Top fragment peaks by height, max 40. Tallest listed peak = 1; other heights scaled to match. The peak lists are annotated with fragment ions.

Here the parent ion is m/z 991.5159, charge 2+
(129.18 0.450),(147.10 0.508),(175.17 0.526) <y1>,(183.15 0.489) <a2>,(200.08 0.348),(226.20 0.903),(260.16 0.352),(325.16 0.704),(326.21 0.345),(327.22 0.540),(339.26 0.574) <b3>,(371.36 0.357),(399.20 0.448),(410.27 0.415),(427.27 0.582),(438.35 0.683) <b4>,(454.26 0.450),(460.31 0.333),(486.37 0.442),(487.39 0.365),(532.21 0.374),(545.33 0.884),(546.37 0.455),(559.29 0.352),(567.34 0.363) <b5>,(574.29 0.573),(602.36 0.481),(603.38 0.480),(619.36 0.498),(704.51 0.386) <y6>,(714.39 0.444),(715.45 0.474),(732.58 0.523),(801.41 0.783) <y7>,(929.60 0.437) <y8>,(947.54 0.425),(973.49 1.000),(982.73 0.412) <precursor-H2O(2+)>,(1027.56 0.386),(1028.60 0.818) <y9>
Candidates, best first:
1) LPQVEGTGGDVQPSSE(me)LVR (prob. 35%)

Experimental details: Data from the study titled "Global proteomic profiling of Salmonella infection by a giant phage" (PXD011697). The analysed material came from Salmonella phage SPN3US. Sample details: material: cells; medium: M9CA medium with glucose. The proteins were cleaved with trypsin. The mass spectrometer was Orbitrap Fusion Lumos. Expect fragment mass errors of up to 0.5 m/z.